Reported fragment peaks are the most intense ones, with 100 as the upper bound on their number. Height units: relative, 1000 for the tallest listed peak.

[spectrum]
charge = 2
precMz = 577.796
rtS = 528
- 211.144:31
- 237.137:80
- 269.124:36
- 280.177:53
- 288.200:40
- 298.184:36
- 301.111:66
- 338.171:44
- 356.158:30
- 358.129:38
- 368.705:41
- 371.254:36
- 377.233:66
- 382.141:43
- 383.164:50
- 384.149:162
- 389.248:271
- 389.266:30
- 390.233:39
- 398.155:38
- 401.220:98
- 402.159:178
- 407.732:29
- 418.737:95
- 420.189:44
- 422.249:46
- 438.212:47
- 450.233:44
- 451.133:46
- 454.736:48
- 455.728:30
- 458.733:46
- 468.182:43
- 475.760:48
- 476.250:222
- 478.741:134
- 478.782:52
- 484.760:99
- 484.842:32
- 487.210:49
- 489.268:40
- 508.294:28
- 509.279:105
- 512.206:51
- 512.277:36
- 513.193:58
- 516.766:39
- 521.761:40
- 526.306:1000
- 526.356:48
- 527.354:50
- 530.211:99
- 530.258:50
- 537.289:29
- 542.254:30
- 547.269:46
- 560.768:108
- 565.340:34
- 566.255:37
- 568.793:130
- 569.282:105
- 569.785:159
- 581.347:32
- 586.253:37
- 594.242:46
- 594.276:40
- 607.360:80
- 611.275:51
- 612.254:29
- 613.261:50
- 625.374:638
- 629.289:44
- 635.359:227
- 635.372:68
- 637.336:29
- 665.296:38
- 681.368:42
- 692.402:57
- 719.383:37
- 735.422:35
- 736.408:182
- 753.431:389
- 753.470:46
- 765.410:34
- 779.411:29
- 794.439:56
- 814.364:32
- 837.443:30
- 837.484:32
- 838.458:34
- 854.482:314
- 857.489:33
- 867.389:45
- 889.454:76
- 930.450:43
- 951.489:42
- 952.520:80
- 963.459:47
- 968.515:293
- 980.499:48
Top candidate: DANTQVHTLR (firm)
Modified residues: none | Elemental formula: C47H79N17O17 | Calculated monoisotopic mass: 1153.5840 Da | Intensity explained: 59% | Bond coverage: 7 of 9 | Protein match: Formin-like protein 2 (FMNL2, A0A3Q1LSX9) | Organism: Bos taurus | Measured neutral mass: 1153.577 Da | Stretches of unproven order: D1-A2, L9-R10
Fragment ions: 288.200 is y2 | 389.248 is y3 | 526.306 is y4 | 625.374 is y5 | 753.431 is y6 | 854.482 is y7 | 968.515 is y8 | 484.760 is y8++ | 301.111 is b3 | 402.159 is b4 | 530.211 is b5 | 629.289 is b6 | 867.389 is b8 | 508.294 is y4-H2O | 509.279 is y4-NH3 | 607.360 is y5-H2O | 735.422 is y6-H2O | 736.408 is y6-NH3 | 368.705 is y6-NH3++ | 837.443 is y7-NH3 | 418.737 is y7-H2O++ | 951.489 is y8-NH3 | 475.760 is y8-H2O++ | 476.250 is y8-NH3++ | 384.149 is b4-H2O | 512.206 is b5-H2O | 513.193 is b5-NH3 | 611.275 is b6-H2O | 612.254 is b6-NH3 | 963.459 is b9-NH3 | 568.793 is p-H2O++ | 569.282 is p-NH3++

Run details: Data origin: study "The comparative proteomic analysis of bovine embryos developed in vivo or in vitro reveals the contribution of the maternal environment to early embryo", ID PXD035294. The sample originates from Bos taurus. Sample conditions: material: pool of 4 embryos; time: 4-6 cell stage. Protein cleavage by trypsin. Spectrometer: timsTOF.